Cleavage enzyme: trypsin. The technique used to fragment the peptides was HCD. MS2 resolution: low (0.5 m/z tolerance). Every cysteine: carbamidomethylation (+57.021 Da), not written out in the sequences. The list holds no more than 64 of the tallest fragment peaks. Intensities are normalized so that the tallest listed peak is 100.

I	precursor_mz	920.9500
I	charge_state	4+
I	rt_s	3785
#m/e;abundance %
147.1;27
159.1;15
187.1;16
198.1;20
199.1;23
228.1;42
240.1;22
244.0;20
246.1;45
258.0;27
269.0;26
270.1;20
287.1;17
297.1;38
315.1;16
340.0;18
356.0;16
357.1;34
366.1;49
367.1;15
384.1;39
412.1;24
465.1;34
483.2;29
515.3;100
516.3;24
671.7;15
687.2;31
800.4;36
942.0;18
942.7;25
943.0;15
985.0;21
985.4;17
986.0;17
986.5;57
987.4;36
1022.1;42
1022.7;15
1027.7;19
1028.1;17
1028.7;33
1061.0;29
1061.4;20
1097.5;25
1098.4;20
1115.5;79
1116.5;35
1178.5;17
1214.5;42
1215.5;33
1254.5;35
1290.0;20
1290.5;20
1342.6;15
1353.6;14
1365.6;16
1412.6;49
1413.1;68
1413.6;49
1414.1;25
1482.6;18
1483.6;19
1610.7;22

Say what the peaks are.
147.1,y1
246.1,y2
515.3,y5
258.0,y5²⁺
687.2,y7
800.4,y8
465.1,y9²⁺
986.5,y10
1115.5,y11
1214.5,y12
1342.6,y13
1028.7,y19²⁺
1413.1,y26²⁺
985.4,y27³⁺
1028.1,y28³⁺
1061.0,y29³⁺
187.1,b2
244.0,b3
315.1,b4
942.0,b18²⁺
228.1,y2-H2O
297.1,b4-H2O
384.1,b5-H2O
483.2,b6-H2O
1365.6,b14-NH3
159.1,a2
287.1,a4
1178.5,y22²⁺ or b12-H2O
516.3,y5 isotope
987.4,y10 isotope
1116.5,y11 isotope
1215.5,y12 isotope

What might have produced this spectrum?
EGGASVVQEPELEGSRQELDVEKVEGELGDGPDVK - 99%

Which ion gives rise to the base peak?
The identity of the m/z 515.3 peak is y5: the last 5 residues (GPDVK), charge 1+.

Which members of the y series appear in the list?
y1, y2, y5, y7, y8, y9, y10, y11, y12, y13, y19, y26, y27, y28 and y29.

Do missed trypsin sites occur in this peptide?
The number of missed sites is 2: after R16 and K23.